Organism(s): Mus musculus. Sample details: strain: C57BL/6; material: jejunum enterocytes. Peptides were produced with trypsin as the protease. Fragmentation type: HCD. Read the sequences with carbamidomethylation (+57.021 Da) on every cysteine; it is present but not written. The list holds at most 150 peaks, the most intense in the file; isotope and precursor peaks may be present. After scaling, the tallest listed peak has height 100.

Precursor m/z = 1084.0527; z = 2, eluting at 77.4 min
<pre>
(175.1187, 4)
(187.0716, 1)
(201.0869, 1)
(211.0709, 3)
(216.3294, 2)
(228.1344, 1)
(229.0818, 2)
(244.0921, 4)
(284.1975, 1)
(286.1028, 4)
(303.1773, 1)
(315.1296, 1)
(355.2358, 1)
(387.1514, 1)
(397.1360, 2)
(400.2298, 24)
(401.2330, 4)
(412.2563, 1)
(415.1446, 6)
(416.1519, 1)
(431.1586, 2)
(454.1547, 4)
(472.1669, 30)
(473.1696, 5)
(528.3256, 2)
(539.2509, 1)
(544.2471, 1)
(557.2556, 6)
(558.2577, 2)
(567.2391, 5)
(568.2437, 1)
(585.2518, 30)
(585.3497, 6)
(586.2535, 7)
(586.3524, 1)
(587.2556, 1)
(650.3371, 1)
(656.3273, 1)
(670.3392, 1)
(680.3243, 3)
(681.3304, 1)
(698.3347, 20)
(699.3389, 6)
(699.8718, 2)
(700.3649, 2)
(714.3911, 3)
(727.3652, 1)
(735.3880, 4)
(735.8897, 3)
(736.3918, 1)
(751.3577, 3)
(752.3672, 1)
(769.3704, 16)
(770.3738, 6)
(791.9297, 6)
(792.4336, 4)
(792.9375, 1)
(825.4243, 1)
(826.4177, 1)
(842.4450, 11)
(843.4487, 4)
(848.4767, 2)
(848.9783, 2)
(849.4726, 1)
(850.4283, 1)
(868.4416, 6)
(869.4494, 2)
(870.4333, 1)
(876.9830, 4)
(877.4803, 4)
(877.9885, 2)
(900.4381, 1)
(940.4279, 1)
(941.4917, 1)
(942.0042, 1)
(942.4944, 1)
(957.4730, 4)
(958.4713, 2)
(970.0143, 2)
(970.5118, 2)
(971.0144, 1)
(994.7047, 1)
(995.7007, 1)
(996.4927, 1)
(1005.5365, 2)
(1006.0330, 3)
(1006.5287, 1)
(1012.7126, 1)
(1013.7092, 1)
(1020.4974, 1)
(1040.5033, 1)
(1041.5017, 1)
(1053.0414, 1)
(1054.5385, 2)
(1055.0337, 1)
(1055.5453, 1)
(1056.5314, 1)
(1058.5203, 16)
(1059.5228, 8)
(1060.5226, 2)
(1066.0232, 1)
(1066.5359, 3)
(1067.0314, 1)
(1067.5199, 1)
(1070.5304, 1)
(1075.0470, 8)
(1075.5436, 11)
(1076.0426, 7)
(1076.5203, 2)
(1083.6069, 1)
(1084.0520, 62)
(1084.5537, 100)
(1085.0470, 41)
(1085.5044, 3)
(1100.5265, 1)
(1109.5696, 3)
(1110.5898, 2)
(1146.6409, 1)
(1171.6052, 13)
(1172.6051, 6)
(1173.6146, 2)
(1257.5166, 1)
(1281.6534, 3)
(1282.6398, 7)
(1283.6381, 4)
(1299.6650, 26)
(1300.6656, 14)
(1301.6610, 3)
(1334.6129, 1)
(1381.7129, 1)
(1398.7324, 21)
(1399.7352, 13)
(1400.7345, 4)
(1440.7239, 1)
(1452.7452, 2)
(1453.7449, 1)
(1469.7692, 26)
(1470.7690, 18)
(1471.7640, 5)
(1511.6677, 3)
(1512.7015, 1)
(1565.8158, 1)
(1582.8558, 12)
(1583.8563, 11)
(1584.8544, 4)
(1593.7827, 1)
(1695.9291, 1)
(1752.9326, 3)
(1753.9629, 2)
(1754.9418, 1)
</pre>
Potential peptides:
#1 (+42.01)-DAGEGLLAVQITDQEGKPQR - 0.70
Precursor neutral mass: 2166.091 Da
Peak annotations: y1 (175.1187); y2 (303.1773); y3 (400.2298); y4 (528.3256); y5 (585.3497); y6 (714.3911); y7 (842.4450); y8 (957.4730); y9 (1058.5203); y10 (1171.6052); y11 (1299.6650); y11^2+ (650.3371); y12 (1398.7324); y12^2+ (699.8718); y13 (1469.7692); y13^2+ (735.3880); y14 (1582.8558); y14^2+ (791.9297); y15 (1695.9291); y15^2+ (848.4767); y16^2+ (876.9830); y18^2+ (970.0143); y19^2+ (1005.5365); b2 (229.0818); b3 (286.1028); b4 (415.1446); b5 (472.1669); b6 (585.2518); b7 (698.3347); b8 (769.3704); b9 (868.4416); b10 (996.4927); y7-NH3 (825.4243); y9-H2O (1040.5033); y9-NH3 (1041.5017); y11-H2O (1281.6534); y11-NH3 (1282.6398); y12-NH3 (1381.7129); y13-NH3 (1452.7452); y14-NH3 (1565.8158); b2-H2O (211.0709); b4-H2O (397.1360); b5-H2O (454.1547); b6-H2O (567.2391); b7-H2O (680.3243); b8-H2O (751.3577); b9-H2O (850.4283); a2 (201.0869); a4 (387.1514); a6 (557.2556); a7 (670.3392); precursor-H2O^2+ (1075.0470); precursor^2+ (1084.0520); internal-GE (187.0716); internal-VQ (228.1344); internal-DQ (244.0921); internal-GLL (284.1975); internal-QEG (315.1296); internal-GLLA (355.2358); internal-LAVQ (412.2563); y3 isotope (401.2330); b4 isotope (416.1519); b5 isotope (473.1696); a6 isotope (558.2577); b6-H2O isotope (568.2437); b6 isotope (586.2535); y5 isotope (586.3524); b6 2nd isotope (587.2556); b7-H2O isotope (681.3304); b7 isotope (699.3389); y13^2+ isotope (735.8897); y13^2+ 2nd isotope (736.3918); b8-H2O isotope (752.3672); b8 isotope (770.3738); y14^2+ isotope (792.4336); y14^2+ 2nd isotope (792.9375); y7 isotope (843.4487); y15^2+ isotope (848.9783); y15^2+ 2nd isotope (849.4726); b9 isotope (869.4494); y16^2+ isotope (877.4803); y16^2+ 2nd isotope (877.9885); y8 isotope (958.4713); y18^2+ isotope (970.5118); y18^2+ 2nd isotope (971.0144); y19^2+ isotope (1006.0330); y19^2+ 2nd isotope (1006.5287); y9 isotope (1059.5228); y9 2nd isotope (1060.5226); precursor-H2O^2+ isotope (1075.5436); precursor-H2O^2+ 2nd isotope (1076.0426); precursor^2+ isotope (1084.5537); precursor^2+ 2nd isotope (1085.0470); y10 isotope (1172.6051); y10 2nd isotope (1173.6146); y11-NH3 isotope (1283.6381); y11 isotope (1300.6656); y11 2nd isotope (1301.6610); y12 isotope (1399.7352); y12 2nd isotope (1400.7345); y13-NH3 isotope (1453.7449); y13 isotope (1470.7690); y13 2nd isotope (1471.7640); y14 isotope (1583.8563); y14 2nd isotope (1584.8544)